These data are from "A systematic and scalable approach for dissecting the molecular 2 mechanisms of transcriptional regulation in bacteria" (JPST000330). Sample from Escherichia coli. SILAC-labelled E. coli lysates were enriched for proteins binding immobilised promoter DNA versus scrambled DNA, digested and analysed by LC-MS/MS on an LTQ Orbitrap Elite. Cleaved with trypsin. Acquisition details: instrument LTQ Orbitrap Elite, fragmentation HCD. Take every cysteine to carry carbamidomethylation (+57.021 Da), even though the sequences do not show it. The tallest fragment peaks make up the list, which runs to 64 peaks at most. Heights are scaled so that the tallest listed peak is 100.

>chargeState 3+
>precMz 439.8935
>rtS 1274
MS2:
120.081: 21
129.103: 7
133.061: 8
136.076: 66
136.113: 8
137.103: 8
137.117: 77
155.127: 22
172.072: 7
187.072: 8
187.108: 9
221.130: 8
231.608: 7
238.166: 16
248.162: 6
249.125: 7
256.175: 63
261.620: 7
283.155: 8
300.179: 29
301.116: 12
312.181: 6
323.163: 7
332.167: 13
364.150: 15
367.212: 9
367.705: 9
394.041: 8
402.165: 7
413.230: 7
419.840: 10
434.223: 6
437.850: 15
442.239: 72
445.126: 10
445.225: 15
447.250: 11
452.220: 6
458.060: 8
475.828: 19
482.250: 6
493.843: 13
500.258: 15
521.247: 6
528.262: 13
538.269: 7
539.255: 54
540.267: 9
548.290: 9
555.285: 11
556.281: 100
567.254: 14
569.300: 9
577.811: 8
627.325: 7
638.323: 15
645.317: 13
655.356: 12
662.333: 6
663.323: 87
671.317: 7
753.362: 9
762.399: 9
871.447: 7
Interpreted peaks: 155.127 [y1 +K[+8.0142]] | 256.175 [y2 +T] | 442.239 [y4 +GE] | 556.281 [y5 +N] | 655.356 [y6 +V] | 577.811 [y10^2] | 300.179 [b2 +YK[+8.0142]] | 447.250 [b3 +F] | 548.290 [b4 +T] | 663.323 [b5 +D] | 332.167 [b5^2] | 762.399 [b6 +V] | 137.117 [y1-H2O] | 238.166 [y2-H2O] | 120.081 [y2-NH3^2] | 367.212 [y3-H2O] | 538.269 [y5-H2O] | 539.255 [y5-NH3] | 638.323 [y6-NH3] | 753.362 [y7-NH3] | 569.300 [y10-NH3^2] | 283.155 [b2-NH3] | 645.317 [b5-H2O] | 323.163 [b5-H2O^2] | 434.223 [prec-NH3^3] | 172.072 [int(NG)] | 187.072 [int(GE)] | 221.130 [int(FT-CO)] | 249.125 [int(FT)] | 301.116 [int(NGE)] | 364.150 [int(FTD)] | 402.165 [int(NGET)] | 500.258 [int(K[+8.0142]FTD)] | 136.076 [Imm-Y] | 540.267 [y5-NH3+i]
Peptide: YK[+8.0142]FTDVNGETK[+8.0142] [high, 99%]
Modifications: a heavy SILAC label on K2 and a heavy SILAC label on K11
Calculated monoisotopic mass: 1316.6583 Da
Cleavages seen: 9 of 10
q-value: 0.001
Source protein: DNA-binding protein StpA (stpA, P0ACG2)
Location: 97-107
Organism: Escherichia coli
Neutral mass: 1316.659 Da